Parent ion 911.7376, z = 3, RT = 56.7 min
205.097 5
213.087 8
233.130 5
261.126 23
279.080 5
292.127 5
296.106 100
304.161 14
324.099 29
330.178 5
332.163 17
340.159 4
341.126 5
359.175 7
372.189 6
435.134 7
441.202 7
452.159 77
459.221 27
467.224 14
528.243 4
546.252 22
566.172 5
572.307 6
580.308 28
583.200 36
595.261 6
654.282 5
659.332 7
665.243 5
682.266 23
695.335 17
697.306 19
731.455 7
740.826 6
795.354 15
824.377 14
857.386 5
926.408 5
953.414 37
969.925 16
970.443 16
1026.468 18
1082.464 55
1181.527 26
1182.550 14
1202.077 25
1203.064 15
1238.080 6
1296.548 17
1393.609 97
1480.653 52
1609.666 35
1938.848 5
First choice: C(cam)YQMVISK(gg)ESPDVEEEDLYER
Est. probability: 0.99
Mods: carbamidomethylation on C1 and a diglycine remnant of ubiquitin on K8
Molecular formula: C115H177N29O44S2
Theoretical neutral mass: 2732.1946 Da
Precursor error: -1.3 ppm
Share of listed intensity explained: 82%
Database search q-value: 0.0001
What each peak is: 296.106 [a(2)] | 1393.609 [y(11)] | 452.159 [b(3)] | 1082.464 [y(8)] | 1480.653 [y(12)] | 953.414 [y(7)] | 583.200 [b(4)] | 1609.666 [y(13)] | 324.099 [b(2)] | 580.308 [y(4)] | 459.221 [internal SK(gg)E] | 1181.527 [y(9)] | 682.266 [b(5)] | 546.252 [internal SK(gg)ES] | 697.306 [y(11)²⁺] | 1026.468 [y(16)²⁺] | 1296.548 [y(10)] | 695.335 [y(5)] | 969.925 [y(15)²⁺] | 795.354 [b(6)] | 467.224 [y(3)] | 304.161 [y(2)] | 824.377 [y(6)] | 213.087 [internal PD] | 359.175 [internal QMV] | 435.134 [b(3)-NH3] | 572.307 [internal ISK(gg)E] | 740.826 [y(12)²⁺] | 372.189 [internal K(gg)E] | 1938.848 [y(15)] | 926.408 [y(14)²⁺] | 330.178 [internal SK(gg)] | 566.172 [b(4)-NH3] | 292.127 [internal YQ] | 665.243 [b(5)-NH3]

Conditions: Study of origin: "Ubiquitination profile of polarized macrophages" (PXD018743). Source species: Mus musculus. Digest: trypsin. Mass spectrometer: Q Exactive. Fragmentation method: HCD.